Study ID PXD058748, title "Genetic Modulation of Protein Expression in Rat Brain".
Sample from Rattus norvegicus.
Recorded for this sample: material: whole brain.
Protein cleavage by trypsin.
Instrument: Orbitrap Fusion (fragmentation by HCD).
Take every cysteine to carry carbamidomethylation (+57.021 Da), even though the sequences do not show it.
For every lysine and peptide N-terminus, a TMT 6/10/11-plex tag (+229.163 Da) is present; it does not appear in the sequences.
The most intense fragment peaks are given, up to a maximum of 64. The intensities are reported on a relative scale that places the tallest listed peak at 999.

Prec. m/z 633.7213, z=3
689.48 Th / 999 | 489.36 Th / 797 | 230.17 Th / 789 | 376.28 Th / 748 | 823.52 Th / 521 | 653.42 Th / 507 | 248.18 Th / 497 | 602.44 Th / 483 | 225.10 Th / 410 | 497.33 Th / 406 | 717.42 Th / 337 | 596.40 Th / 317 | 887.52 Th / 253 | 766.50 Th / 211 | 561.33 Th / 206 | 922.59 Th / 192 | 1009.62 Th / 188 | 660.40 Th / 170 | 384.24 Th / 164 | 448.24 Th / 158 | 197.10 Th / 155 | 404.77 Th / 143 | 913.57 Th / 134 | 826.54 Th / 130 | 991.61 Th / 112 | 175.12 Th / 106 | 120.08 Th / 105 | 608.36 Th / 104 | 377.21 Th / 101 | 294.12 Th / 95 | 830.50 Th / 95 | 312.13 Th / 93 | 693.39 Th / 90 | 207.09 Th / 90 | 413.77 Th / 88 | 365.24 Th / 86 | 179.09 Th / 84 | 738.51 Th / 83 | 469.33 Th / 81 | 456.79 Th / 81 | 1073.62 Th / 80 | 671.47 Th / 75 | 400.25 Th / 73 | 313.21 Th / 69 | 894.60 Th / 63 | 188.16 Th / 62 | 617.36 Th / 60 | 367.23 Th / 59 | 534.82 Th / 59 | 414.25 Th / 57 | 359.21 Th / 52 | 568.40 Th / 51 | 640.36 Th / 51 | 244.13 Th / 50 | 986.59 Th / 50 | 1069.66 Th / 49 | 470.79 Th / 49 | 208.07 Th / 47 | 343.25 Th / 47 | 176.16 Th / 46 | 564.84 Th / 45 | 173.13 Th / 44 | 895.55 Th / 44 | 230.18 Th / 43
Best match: M[Oxidation]ALVGLGVSHSILK (99%)
PTMs: oxidation on M1
Chemical formula: C80[13C]8H153N19[15N]2O22S
Precursor mass error: -0.4 ppm
Bonds covered: 13 of 13
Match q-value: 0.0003
Organism: Rattus norvegicus
Order taken from the database: none
Annotated peaks: y1 376.28, y2 489.36, y3 602.44, y4 689.48, y5 826.54, y5^2 413.77, y6 913.57, y8 1069.66, b1 377.21, b2 448.24, b3 561.33, b4 660.40, b5 717.42, b6 830.50, b7 887.52, b8 986.59, b9 1073.62, y4-H2O 671.47, y5-H2O^2 404.77, y6-H2O 895.55, b2-CH4SO 384.24, b3-CH4SO 497.33, b4-CH4SO 596.40, b5-CH4SO 653.42, b6-CH4SO 766.50, b7-CH4SO 823.52, b8-CH4SO 922.59, b9-CH4SO 1009.62, b11-H2O^2 640.36, int. SH-CO 197.10, int. SH-H2O 207.09, int. SH 225.10, int. GVS 244.13, int. SHS-H2O 294.12, int. SHS 312.13, whole tag 230.17